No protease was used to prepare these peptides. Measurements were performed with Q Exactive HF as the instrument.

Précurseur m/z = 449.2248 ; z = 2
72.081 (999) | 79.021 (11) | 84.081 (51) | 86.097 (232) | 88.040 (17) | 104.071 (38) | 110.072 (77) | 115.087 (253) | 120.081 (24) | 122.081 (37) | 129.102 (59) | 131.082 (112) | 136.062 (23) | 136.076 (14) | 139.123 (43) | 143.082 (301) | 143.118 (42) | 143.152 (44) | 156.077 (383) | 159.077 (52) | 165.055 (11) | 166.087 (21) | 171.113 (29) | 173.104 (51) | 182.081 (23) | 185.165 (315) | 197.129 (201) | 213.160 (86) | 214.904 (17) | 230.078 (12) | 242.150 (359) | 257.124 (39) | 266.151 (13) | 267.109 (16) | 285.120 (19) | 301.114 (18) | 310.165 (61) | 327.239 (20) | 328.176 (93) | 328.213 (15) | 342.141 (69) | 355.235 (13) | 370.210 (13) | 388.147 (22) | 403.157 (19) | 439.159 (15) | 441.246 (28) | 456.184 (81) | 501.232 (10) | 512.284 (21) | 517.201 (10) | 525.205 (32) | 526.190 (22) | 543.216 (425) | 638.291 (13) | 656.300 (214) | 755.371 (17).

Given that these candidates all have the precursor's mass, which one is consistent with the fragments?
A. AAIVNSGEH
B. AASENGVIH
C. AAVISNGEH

C
Number of matched b and y ions: 7 for A, 3 for B and 10 for C.

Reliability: 0.99
Ions assigned:
immonium V: 72.081
immonium L/I: 86.097
immonium H: 110.072
a2+: 115.087
b2+: 143.082
AV-CO internal: 143.118
y1+: 156.077
AV internal: 171.113
VI-CO internal: 185.165
VI internal: 213.160
b3+: 242.150
y2-H2O+: 267.109
y2+: 285.120
NGE internal: 301.114
a4+: 327.239
y3+: 342.141
b4+: 355.235
SNGE internal: 388.147
y4-NH3+: 439.159
y4+: 456.184
y5-H2O+: 525.205
y5-NH3+: 526.190
y5+: 543.216
y6-H2O+: 638.291
y6+: 656.300
y7+: 755.371